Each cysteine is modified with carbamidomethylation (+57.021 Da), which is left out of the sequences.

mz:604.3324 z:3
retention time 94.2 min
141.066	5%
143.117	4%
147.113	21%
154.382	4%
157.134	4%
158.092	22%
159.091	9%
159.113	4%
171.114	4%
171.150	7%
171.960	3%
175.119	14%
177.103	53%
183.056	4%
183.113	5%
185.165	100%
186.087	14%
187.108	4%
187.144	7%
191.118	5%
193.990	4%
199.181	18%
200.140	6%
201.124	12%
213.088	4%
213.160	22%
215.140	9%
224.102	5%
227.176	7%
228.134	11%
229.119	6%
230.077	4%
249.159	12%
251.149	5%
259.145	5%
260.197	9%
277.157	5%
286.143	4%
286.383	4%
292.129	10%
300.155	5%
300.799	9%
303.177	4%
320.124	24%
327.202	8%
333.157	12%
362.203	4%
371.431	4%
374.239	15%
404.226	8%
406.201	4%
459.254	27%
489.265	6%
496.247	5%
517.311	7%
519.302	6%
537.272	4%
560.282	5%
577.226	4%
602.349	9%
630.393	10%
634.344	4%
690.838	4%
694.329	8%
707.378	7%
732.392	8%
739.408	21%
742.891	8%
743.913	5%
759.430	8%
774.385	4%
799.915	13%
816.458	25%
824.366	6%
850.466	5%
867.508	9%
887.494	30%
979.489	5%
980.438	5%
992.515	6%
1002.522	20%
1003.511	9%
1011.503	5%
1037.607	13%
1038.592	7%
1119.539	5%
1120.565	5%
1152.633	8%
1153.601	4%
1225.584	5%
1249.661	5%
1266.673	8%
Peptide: VINAFNDGLKHLDNLK
P(correct): 0.99
Modified residues: none
Monoisotopic mass: 1809.9737 Da
Error: +0.9 ppm
Cleavages seen: 13 of 15
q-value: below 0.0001
Annotated peaks:
ion	m/z
y1	147.11
y2	260.20
y3	374.24
y4	489.27
y5	602.35
y6	739.41
y7	867.51
y9	1037.61
y9^2+	519.30
y10	1152.63
y11	1266.67
y12^2+	707.38
y13^2+	742.89
y14^2+	799.92
b2	213.16
b3	327.20
y11-17	1249.66
a2	185.17
int NAF	333.16

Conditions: Organism: Rattus norvegicus. Sample conditions: strain: Sprague-Dawley; material: liver; treatment: disulfiram; dose: 100 mg/kg body weight; medium: standard diet; time: 12 weeks. The peptides come from proteins digested with trypsin. MS instrument: Q Exactive | fragmentation: HCD.